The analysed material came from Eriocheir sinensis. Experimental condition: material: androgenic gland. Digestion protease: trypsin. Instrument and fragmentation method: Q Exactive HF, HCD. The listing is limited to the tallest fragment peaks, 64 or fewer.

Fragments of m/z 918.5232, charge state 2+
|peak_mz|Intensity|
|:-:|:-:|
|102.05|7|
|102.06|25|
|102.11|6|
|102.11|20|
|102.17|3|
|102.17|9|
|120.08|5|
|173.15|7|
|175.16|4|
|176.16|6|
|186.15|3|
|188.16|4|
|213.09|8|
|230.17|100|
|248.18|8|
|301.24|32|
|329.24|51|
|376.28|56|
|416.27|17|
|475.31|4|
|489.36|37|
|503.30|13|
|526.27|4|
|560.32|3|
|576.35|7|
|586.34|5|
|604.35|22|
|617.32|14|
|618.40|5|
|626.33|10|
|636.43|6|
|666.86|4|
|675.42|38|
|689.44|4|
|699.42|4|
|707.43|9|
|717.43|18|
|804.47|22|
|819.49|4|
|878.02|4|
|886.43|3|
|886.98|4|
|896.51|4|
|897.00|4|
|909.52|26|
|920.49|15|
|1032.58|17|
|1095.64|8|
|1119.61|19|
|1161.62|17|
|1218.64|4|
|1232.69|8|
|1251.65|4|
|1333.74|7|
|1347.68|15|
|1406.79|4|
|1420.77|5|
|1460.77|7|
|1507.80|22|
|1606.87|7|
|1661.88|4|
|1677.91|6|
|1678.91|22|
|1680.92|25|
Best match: [+229.1629]-VSSTLSN[+0.9840]LEGELK[+229.1629] (favoured)
Observed mass: 1835.032 Da
Ion assignments: 102.05: imm. E; 230.17: tag ion; 301.24: a1; 329.24: b1; 376.28: y1; 416.27: b2; 475.31: a3; 489.36: y2; 503.30: b3; 576.35: a4; 586.34: b4-H2O; 604.35: b4; 618.40: y3; 675.42: y4; 689.44: a5; 699.42: b5-H2O; 717.43: b5; 804.47: b6; 909.52: prec-H2O(2+); 1032.58: b8; 1119.61: y8; 1161.62: b9; 1218.64: b10; 1232.69: y9; 1333.74: y10; 1347.68: b11; 1420.77: y11; 1460.77: b12; 1507.80: y12